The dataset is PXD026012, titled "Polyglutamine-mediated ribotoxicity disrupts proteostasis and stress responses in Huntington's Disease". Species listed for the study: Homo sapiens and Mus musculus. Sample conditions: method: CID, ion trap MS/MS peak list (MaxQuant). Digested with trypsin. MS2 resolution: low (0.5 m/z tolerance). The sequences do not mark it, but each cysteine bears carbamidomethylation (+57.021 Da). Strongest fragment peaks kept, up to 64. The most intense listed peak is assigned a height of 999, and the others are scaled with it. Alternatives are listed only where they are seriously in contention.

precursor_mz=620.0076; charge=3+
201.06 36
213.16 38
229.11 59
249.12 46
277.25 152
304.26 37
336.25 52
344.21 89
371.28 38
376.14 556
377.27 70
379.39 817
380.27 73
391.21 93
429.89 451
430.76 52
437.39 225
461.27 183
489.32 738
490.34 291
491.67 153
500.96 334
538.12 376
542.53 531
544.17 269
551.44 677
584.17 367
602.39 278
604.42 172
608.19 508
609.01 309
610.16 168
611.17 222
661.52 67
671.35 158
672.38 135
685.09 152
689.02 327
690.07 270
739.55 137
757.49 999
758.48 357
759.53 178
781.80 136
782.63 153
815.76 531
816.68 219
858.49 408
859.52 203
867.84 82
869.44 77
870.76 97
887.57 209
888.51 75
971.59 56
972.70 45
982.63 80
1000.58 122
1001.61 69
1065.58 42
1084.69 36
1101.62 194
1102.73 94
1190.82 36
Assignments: 304.26 y2+, 391.21 y3+, 757.49 y7+, 379.39 y7++, 858.49 y8+, 429.89 y8++, 971.59 y9+, 1084.69 y10+, 815.76 y14++, 544.17 y14+++, 229.11 b2+, 887.57 b7+, 1000.58 b8+, 500.96 b8++, 1101.62 b9+, 551.44 b9++, 685.09 b12++, 739.55 y7-H2O+, 869.44 b7-H2O+, 982.63 b8-H2O+, 201.06 a2+, 542.53 b9-H2O++ or y10++, 758.48 y7+ isotope, 859.52 y8+ isotope, 888.51 b7+ isotope, 1001.61 b8+ isotope, 1102.73 b9+ isotope
Sequence: EVPNYK[+43.0058]LITPAVVSER - 75%